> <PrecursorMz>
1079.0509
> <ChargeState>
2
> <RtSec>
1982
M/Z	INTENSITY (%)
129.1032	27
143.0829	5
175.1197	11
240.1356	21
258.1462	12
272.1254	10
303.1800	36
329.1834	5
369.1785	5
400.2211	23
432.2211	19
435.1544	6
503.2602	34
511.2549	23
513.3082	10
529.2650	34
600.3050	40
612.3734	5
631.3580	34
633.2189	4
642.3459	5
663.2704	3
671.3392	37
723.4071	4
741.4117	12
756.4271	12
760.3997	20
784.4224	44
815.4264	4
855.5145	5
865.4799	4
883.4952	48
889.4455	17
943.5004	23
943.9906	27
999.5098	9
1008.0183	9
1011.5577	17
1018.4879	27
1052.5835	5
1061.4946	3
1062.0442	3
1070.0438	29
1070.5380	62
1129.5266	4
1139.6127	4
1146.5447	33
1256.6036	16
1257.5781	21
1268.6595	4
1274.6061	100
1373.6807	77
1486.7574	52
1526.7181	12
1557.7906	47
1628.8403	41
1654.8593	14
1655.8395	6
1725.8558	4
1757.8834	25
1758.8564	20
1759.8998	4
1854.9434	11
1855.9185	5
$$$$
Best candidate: AAEKEAALVQQEEEKAEQR - very high, 99%
Modified residues: none; Chemical formula: C89H149N27O35; Calculated mass: 2156.0709 Da; Mass error: +7.6 ppm; Matched intensity: 86%; Observed mass: 2156.087 Da
Assignments: y1 = 175.12, y2 = 303.18, y3 = 432.22, y4 = 503.26, y5 = 631.36, y6 = 760.40, y7 = 889.45, y8 = 1018.49, y9 = 1146.54, y10 = 1274.61, y11 = 1373.68, y12 = 1486.76, y13 = 1557.79, y14 = 1628.84, y15 = 1757.88, y16(2+) = 943.50, y17(2+) = 1008.02, b2 = 143.08, b3 = 272.13, b4 = 400.22, b5 = 529.27, b6 = 600.31, b7 = 671.34, b8 = 784.42, b9 = 883.50, b10 = 1011.56, b11 = 1139.61, b12 = 1268.66, b15 = 1654.86, b16 = 1725.86, b17 = 1854.94, y9-NH3 = 1129.53, y10-H2O = 1256.60, y10-NH3 = 1257.58, y17-NH3(2+) = 999.51, b5-H2O = 511.25, b9-H2O = 865.48, a8 = 756.43, prec-H2O(2+) = 1070.04, prec-NH3(2+) = 1070.54, int(EK-H2O) = 240.14, int(EK) = 258.15, int(AEK) = 329.18

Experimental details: The material is from Homo sapiens. Proteins were cut into peptides with trypsin. Fragmented by HCD.